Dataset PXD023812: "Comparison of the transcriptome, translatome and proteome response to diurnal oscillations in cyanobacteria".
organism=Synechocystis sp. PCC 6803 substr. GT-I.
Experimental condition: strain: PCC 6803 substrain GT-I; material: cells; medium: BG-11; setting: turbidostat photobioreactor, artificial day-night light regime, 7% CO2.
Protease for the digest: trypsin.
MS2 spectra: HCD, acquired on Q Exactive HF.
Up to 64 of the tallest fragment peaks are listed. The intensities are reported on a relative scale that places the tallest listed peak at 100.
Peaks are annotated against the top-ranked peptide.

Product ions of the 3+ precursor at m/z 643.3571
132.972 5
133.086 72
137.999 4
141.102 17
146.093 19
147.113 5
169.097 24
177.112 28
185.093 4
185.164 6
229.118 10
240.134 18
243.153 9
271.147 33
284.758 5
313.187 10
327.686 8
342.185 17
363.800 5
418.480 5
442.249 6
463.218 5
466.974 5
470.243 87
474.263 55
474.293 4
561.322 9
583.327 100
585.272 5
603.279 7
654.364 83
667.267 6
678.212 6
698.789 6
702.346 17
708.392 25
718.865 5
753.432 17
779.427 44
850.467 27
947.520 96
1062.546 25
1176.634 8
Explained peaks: b5 = 583.33, y9 = 947.52, b4 = 470.24, b6 = 654.36, y9 2+ = 474.26, y7 = 779.43, b2 = 271.15, y8 = 850.47, y6 = 708.39, y10 = 1062.55, internal-PA = 169.10, internal-PAA = 240.13, b7 = 753.43, b3 = 342.19, internal-PA-CO = 141.10, internal-LAQ = 313.19, internal-LD = 229.12, y5 = 561.32, a2 = 243.15, internal-PAAFSE = 603.28, a4 = 442.25, y1 = 147.11, internal-FSEV = 463.22, y4 = 474.29
Hits:
#1 [Delta:H(2)C(2)]-MLAQLAVLDPAAFSEVVK (high, 90%)
Mods: an acetaldehyde adduct on the N-terminus; Calculated mass: 1927.0489 Da; Mass error: +0.3 ppm; Intensity explained: 77%; Cleavages seen: 14 of 17; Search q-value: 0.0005; Protein match: Large ribosomal subunit protein bL20 (rplT, P48957); Measured neutral mass: 1927.049 Da; Order not fixed by the main ion series: M1-L2, E15-V17